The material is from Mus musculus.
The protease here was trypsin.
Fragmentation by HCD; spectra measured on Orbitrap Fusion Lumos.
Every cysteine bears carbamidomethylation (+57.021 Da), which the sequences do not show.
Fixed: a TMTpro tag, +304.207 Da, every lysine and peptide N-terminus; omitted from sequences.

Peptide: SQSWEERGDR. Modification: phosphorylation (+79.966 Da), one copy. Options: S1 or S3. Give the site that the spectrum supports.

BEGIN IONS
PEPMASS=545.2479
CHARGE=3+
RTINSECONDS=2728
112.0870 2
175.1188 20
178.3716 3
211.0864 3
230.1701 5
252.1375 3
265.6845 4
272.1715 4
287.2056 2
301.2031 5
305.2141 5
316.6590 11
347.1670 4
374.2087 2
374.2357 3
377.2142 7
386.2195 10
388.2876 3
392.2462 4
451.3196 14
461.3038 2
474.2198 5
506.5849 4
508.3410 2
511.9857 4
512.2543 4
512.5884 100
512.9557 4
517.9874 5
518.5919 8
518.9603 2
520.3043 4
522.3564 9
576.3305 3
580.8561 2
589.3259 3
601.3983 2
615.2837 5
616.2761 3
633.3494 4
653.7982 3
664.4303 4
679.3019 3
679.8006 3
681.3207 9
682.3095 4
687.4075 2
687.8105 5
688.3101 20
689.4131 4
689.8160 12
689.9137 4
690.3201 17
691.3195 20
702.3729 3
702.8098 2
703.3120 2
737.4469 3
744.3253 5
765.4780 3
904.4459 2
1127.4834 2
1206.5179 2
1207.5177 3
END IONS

The assignment to S3 agrees with b1 at 392.2462 and b2 at 520.3043, while the assignment to S1 does not. Site: S3. Peptide: SQS(ph)WEERGDR.

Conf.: 98%
Interpreted peaks:
112.09 → immonium R-17
175.12 → y1
252.14 → y4(2+)
305.21 → whole tag
316.66 → y5(2+)
347.17 → y3
392.25 → b1
474.22 → y7(2+)
512.59 → precursor-98(3+)
520.30 → b2
589.33 → b3-98
615.28 → y5-17
681.32 → b9-98(2+)
744.33 → y6-17
904.45 → b5-98